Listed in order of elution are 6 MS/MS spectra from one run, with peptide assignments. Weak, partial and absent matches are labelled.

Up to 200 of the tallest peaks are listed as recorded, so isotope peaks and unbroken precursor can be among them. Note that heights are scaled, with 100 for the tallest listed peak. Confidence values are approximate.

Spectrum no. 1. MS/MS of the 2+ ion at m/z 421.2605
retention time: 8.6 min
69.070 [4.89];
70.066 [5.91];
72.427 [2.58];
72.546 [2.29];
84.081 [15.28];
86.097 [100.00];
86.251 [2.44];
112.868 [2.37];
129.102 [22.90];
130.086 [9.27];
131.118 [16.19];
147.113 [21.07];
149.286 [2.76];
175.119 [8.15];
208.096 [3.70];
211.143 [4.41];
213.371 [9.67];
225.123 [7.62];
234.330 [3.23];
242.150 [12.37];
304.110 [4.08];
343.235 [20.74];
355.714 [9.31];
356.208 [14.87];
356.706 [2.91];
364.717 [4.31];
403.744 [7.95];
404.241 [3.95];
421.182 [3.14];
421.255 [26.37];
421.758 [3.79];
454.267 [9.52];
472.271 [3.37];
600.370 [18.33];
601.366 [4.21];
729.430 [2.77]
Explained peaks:
147.11 → y1 +K
343.24 → y3 +PV
472.27 → y4 +E
600.37 → y5 +K
364.72 → y6 2+ +Q
242.15 → b2 +IQ
129.10 → y1-H2O
130.09 → y1-NH3
454.27 → y4-H2O
355.71 → y6-H2O 2+
356.21 → y6-NH3 2+
225.12 → b2-NH3
70.07 → immonium P
84.08 → immonium K-NH3
86.10 → immonium L/I
Top candidate: IQKEPVK [0.90]

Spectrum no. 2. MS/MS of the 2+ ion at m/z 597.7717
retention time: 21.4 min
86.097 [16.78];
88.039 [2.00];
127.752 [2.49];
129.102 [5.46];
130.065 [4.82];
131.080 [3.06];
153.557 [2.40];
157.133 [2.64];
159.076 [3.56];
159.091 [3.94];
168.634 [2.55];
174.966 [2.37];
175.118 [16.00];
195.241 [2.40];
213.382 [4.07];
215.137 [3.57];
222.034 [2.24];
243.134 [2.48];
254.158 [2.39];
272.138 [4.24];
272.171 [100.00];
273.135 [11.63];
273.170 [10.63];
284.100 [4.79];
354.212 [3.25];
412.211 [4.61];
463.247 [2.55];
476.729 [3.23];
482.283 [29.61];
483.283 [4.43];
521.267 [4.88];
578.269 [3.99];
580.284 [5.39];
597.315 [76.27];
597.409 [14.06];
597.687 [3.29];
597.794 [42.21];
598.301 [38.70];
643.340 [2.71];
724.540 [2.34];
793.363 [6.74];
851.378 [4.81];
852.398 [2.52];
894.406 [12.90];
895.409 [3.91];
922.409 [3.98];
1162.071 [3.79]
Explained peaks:
463.25 → y5
578.27 → y6 +D
793.36 → y8 +SQ
894.41 → y9 +T
129.10 → y1-H2O
284.10 → b2-NH3
273.14 → a2
88.04 → immonium D
159.09 → immonium W
895.41 → y9 M+1
Top candidate: NWTSQDGTTGK [0.80]

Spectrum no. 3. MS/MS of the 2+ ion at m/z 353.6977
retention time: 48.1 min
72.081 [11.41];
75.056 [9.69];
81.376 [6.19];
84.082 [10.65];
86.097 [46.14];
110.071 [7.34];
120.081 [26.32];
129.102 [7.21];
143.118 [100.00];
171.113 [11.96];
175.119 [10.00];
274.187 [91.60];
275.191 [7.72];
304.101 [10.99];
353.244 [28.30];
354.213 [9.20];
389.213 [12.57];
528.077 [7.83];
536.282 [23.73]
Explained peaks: no assignments
Top candidate: no confident match

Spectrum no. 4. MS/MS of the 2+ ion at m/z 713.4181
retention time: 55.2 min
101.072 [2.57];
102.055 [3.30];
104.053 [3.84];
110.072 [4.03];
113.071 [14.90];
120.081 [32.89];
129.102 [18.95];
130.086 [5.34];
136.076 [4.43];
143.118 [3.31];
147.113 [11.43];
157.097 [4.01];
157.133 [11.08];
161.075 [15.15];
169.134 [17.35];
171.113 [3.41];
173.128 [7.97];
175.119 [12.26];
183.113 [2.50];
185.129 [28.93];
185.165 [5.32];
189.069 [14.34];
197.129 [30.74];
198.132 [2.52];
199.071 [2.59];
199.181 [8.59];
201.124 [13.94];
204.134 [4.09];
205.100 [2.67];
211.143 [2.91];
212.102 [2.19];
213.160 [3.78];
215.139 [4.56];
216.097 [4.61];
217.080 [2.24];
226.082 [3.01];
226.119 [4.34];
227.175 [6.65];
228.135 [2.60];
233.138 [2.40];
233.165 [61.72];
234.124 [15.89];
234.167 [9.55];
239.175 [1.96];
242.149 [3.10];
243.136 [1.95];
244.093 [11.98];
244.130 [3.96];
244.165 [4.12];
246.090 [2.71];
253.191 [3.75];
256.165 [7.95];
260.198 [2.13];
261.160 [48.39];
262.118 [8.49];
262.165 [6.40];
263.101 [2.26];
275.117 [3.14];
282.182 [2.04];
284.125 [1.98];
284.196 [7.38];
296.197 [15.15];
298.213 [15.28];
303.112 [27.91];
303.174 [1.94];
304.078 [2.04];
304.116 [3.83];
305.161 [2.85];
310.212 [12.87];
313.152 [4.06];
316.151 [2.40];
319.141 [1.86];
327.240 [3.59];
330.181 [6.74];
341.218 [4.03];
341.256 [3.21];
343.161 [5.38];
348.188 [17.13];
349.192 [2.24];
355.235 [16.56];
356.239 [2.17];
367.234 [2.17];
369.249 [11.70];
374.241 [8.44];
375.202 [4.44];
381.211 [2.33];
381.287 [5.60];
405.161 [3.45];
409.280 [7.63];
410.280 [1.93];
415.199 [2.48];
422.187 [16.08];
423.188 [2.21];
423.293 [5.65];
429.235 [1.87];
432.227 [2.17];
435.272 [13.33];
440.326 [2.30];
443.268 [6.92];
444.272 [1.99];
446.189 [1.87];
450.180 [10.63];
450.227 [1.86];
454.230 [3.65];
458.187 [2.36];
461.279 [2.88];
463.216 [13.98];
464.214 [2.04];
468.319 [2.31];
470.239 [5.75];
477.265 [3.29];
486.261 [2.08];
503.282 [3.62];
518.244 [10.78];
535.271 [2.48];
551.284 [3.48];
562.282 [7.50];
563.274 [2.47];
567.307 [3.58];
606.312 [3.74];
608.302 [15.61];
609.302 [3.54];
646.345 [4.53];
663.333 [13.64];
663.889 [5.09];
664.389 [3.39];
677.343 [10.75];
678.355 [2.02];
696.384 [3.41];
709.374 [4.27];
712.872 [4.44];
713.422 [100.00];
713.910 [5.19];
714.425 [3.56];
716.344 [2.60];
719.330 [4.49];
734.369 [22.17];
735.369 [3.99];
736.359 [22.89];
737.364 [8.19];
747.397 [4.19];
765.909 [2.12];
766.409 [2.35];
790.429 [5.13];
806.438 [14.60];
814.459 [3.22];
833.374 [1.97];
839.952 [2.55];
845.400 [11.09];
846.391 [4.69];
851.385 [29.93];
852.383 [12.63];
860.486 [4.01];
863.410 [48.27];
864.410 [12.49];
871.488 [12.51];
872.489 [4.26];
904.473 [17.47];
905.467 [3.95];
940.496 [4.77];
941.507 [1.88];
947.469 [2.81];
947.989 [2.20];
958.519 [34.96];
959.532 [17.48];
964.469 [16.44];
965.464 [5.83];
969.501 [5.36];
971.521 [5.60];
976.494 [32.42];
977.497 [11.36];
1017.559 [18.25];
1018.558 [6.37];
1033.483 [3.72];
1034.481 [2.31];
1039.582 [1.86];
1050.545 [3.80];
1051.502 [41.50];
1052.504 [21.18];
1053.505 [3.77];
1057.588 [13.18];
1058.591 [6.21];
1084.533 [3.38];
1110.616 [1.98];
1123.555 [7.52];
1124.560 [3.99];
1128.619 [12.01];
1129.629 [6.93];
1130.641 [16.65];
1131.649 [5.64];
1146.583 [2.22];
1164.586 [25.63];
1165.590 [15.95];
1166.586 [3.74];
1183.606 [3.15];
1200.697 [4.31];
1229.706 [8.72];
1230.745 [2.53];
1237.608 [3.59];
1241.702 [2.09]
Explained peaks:
147.11 → y1 +K
260.20 → y2 +I
374.24 → y3 +N
503.28 → y4 +E
814.46 → y7 +TPL
871.49 → y8 +G
958.52 → y9 +S
1057.59 → y10 +V
1128.62 → y11 +A
1241.70 → y12 +I
185.13 → b2 +IA
298.21 → b3 +I
369.25 → b4 +A
468.32 → b5 +V
129.10 → y1-H2O
130.09 → y1-NH3
486.26 → y4-NH3
1039.58 → y10-H2O
1110.62 → y11-H2O
157.13 → a2
341.26 → a4
440.33 → a5
713.42 → p 2+
102.06 → immonium E
872.49 → y8 M+1
1058.59 → y10 M+1
1129.63 → y11 M+1
Top candidate: IAIAVSGTPLENIK [0.90]
Likely co-fragmented peptide: GMNFIEATVDSNK/2 at m/z 713.34, with b2 189.07, b3 303.11, y3 348.19, b4 450.18, y4 463.22, y5 562.28, y6 663.33, y7 734.37, y8 863.41, y9 976.49, y10 1123.56, y11 1237.61

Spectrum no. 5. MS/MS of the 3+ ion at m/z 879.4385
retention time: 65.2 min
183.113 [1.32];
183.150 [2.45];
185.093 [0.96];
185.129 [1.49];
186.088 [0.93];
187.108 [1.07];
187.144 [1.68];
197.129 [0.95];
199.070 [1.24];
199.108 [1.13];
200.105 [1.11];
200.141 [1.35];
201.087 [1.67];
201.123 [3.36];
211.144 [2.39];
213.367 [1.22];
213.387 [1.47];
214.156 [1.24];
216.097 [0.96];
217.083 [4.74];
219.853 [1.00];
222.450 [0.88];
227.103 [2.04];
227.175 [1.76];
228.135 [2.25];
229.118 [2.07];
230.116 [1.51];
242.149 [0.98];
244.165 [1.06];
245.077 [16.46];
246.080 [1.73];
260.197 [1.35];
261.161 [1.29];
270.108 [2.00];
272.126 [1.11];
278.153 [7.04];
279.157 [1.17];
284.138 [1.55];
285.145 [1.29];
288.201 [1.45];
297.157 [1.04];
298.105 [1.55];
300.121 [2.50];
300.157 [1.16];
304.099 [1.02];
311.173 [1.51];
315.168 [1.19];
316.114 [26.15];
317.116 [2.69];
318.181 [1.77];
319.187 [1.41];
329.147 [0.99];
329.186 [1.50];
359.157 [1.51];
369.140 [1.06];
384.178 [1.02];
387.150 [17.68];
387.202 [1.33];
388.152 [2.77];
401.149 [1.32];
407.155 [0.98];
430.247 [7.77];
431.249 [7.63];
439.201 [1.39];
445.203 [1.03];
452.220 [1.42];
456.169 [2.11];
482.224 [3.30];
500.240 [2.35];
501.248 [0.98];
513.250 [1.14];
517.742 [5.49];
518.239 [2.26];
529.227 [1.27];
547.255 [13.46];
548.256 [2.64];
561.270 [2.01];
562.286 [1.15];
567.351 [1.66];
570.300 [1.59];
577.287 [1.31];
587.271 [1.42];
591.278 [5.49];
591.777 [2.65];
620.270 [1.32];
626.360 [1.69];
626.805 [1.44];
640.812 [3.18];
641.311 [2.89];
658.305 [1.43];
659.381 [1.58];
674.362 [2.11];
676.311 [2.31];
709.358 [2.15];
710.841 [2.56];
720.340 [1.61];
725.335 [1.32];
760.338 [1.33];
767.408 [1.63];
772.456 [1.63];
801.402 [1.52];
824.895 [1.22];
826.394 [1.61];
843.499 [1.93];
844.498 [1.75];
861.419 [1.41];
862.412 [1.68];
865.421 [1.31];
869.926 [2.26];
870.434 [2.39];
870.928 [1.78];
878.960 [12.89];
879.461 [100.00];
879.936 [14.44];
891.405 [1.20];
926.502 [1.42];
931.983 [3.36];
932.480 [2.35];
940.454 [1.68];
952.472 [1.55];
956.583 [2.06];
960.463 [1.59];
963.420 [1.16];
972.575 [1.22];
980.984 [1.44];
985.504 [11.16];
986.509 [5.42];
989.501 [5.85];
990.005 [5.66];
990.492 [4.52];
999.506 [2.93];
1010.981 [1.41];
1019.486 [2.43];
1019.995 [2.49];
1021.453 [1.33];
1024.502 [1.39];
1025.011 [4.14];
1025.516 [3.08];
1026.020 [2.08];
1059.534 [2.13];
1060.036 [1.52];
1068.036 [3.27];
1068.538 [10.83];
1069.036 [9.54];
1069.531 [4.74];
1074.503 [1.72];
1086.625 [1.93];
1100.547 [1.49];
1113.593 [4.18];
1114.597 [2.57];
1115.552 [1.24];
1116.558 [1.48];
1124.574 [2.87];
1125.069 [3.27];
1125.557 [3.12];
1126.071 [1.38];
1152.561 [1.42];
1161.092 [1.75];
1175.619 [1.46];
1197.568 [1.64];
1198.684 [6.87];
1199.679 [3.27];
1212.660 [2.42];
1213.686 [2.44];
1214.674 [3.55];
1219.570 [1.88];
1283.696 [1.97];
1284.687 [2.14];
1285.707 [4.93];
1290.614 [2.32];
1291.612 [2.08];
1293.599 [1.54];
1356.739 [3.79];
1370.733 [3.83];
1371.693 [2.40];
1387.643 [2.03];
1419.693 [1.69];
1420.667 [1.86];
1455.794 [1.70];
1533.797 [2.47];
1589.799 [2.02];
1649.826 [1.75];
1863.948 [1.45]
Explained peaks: no assignments
Top candidate: not identified

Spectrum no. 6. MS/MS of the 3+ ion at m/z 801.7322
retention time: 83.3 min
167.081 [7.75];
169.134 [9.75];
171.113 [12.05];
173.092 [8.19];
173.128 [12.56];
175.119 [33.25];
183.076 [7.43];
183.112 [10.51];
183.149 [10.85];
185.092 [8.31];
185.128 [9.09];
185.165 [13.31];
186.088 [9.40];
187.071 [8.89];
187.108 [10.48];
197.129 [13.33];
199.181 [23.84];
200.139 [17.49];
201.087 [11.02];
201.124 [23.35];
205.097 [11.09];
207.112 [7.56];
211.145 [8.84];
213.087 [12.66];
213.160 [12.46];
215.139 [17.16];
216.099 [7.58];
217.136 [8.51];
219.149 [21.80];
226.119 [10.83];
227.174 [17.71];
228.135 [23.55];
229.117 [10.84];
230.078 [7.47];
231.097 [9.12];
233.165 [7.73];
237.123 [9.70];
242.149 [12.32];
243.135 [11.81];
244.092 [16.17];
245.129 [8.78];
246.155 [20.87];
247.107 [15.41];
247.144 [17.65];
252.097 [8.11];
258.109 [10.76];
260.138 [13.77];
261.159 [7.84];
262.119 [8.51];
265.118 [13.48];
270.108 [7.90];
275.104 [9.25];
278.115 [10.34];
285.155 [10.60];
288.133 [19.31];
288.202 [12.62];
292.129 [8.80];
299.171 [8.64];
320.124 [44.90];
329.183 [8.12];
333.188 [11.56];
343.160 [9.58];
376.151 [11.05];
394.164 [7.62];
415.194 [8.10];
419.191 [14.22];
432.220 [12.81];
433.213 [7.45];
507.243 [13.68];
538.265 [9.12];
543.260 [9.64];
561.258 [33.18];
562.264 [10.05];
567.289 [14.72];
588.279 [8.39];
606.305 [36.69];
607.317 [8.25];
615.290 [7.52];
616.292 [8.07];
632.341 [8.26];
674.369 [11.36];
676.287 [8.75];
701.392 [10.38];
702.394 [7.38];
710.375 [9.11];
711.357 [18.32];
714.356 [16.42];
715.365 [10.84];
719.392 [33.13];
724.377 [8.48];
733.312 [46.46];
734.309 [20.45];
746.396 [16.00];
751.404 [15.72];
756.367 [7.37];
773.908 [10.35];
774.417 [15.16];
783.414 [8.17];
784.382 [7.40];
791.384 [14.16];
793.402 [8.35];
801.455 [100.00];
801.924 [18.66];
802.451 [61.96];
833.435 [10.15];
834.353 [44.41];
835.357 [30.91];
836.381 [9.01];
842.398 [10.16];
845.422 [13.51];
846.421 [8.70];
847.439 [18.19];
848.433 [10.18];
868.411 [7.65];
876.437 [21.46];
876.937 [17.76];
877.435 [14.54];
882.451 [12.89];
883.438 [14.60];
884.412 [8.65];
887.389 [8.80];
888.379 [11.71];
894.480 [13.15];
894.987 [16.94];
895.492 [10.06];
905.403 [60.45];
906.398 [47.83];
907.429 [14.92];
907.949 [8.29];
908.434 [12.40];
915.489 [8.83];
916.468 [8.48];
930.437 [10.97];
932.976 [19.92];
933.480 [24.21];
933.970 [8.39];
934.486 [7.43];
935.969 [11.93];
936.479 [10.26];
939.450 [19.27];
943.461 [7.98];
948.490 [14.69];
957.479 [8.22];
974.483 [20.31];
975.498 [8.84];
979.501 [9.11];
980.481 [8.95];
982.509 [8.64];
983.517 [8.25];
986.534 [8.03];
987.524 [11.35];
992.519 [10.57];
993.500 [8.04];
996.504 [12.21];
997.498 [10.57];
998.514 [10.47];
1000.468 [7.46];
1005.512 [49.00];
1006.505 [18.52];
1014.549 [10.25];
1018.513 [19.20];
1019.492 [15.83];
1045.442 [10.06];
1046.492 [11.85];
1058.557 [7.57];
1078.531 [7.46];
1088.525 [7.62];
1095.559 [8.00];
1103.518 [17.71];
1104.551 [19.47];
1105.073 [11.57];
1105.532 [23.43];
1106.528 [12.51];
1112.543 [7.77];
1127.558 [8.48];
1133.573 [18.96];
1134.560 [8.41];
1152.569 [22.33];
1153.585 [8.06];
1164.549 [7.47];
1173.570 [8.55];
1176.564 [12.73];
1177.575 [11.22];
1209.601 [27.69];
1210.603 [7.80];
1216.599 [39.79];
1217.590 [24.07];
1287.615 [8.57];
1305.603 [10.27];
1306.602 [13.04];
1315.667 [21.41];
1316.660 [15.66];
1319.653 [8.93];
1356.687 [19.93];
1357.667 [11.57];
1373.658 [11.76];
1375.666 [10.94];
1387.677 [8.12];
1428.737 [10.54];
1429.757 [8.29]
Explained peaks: no assignments
Top candidate: unidentified

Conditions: Sample source (organism): Maribacter sp. MAR_2009_72. Recorded for this sample: strain: MAR_2009_72 (DSM 29384); material: cells; medium: HaHa_100V with 0.3 g/L casamino acids; treatment: galactose; dose: 2 g/L; time: harvest at OD600 0.25. Digested with trypsin. Which instrument and fragmentation? Q Exactive HF and HCD.